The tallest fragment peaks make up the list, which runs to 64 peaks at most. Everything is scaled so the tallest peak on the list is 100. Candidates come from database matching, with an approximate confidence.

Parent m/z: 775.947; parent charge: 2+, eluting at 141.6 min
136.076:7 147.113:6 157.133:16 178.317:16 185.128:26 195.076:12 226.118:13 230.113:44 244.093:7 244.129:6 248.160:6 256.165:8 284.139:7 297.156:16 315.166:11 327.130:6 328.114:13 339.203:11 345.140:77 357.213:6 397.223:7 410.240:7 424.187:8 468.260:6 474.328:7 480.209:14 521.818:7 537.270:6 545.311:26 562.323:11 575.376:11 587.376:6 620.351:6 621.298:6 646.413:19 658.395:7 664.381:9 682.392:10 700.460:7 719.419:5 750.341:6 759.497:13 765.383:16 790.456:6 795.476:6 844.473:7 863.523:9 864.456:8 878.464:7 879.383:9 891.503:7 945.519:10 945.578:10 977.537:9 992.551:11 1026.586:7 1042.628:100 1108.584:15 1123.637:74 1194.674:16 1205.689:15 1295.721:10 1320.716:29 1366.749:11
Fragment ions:
| m/z | ion |
|---|---|
| 147.113 | y1 |
| 587.376 | y5 |
| 700.460 | y6 |
| 863.523 | y7 |
| 1026.586 | y8 |
| 1123.637 | y9 |
| 562.323 | y9++ |
| 1194.674 | y10 |
| 1295.721 | y11 |
| 1366.749 | y12 |
| 185.128 | b2 |
| 256.165 | b3 |
| 357.213 | b4 |
| 339.203 | b4-H2O |
| 410.240 | b5-H2O |
| 157.133 | a2 |
| 226.118 | int(AAT-H2O) |
| 244.129 | int(AAT) |
| 315.166 | int(AATA) |
| 424.187 | int(PYY) |
| 537.270 | int(PYYI) |
| 765.383 | int(PYYILD) |
| 136.076 | Imm-Y |
Assignment: IAATAPYYILDLVK
Estimated confidence: confident, 99%
Modifications: none | Theoretical neutral mass: 1549.8756 Da | Measured neutral mass: 1549.879 Da
Likely interfering peptide: TQDYPWLATLLTK, charge 2, m/z 775.42; its peaks: b2 230.113, y2 248.160, b3 345.140, y4 474.328, y5 575.376, y6 646.413, y7 759.497, y8 945.578, y9 1042.628, y10 1205.689, y11 1320.716

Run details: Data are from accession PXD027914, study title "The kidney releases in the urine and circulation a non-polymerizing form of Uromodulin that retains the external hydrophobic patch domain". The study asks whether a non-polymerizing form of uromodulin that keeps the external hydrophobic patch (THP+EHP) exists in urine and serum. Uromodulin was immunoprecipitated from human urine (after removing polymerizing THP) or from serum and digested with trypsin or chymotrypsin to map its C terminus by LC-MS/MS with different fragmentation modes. Sample conditions: organism: Homo sapiens; method: Orbitrap Fusion Lumos, trypsin digest, EThcD. Peptides were produced with trypsin as the protease. Fragmentation type: HCD.